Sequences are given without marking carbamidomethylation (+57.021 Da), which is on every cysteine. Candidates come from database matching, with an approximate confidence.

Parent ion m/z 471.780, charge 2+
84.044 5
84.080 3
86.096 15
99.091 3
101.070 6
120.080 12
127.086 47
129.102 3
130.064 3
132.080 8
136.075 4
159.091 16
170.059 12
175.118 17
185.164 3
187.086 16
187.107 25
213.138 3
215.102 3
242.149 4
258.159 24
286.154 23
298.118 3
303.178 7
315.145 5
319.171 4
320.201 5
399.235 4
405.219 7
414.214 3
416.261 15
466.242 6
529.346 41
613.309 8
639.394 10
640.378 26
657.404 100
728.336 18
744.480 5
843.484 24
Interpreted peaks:
| m/z | ion |
|---|---|
| 175.118 | y1 |
| 303.178 | y2 |
| 416.261 | y3 |
| 529.346 | y4 |
| 657.404 | y5 |
| 843.484 | y6 |
| 286.154 | b2 |
| 414.214 | b3 |
| 640.378 | b5 |
| 399.235 | y3-NH3 |
| 258.159 | a2 |
| 242.149 | internal-QL |
| 315.145 | internal-WQ |
| 84.044 | Imm-Q-NH3 |
| 86.096 | Imm-L/I |
| 101.070 | Imm-Q |
| 159.091 | Imm-W |
Putative peptide: VWQLLQR
Confidence: near certain, 99%
Chemical formula: C44H71N13O10
Calculated monoisotopic mass: 941.5447 Da
Matched intensity: 62%
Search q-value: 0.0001
From protein: Inner membrane complex protein IMC2A (IMC2A, S8G6H2)
Precursor neutral mass: 941.545 Da

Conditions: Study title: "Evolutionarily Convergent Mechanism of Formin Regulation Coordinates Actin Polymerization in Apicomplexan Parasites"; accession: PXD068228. The sample is from Toxoplasma gondii ME49. The sample: strain: ME49; extract: in-gel tryptic digest. Enzyme: trypsin. Instrument for these spectra: Orbitrap Eclipse.